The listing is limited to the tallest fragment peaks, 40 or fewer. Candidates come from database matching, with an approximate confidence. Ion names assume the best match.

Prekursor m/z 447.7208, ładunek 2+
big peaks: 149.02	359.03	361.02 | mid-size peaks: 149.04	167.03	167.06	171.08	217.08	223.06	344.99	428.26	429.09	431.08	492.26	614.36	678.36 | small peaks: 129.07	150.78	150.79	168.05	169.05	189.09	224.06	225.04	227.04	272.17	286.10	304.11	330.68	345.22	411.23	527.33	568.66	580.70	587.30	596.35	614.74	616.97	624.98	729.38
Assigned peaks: 345.22 y3, 492.26 y4, 678.36 y6, 217.08 b2, 304.11 b3, 428.26 y4-CH4SO, 527.33 y5-CH4SO, 614.36 y6-CH4SO, 330.68 y6-H2O 2+, 729.38 y7-CH4SO, 286.10 b3-H2O, 189.09 a2
Best match: TDSVM[Oxidation]VAR, confident
Mods: oxidation on M5
Molecular formula: C35H63N11O14S
Matched intensity: 22%
Bond coverage: 4 of 7
From protein: Pyruvate kinase (CHLRE_12g533550v5, A8IVR6)
Protein positions: 255-262
Precursor neutral mass: 893.427 Da
Order not shown by the fragments: T1-D2, V6-R8

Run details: This sample is of Chlamydomonas reinhardtii origin. Soluble secretome of mating Chlamydomonas reinhardtii gametes (plus and minus mixed) was analysed to find proteases and cleaved extracellular matrix proteins such as pherophorins. Proteins were fractionated by SDS-PAGE gel slices and identified by LC-MS/MS. Runs are replicate secretome preparations without a comparison between conditions. Recorded for this sample: material: soluble secretome of mating gametes; extract: SDS-PAGE gel slice, tryptic digest. Enzyme: trypsin. The peptides were measured on Orbitrap Fusion.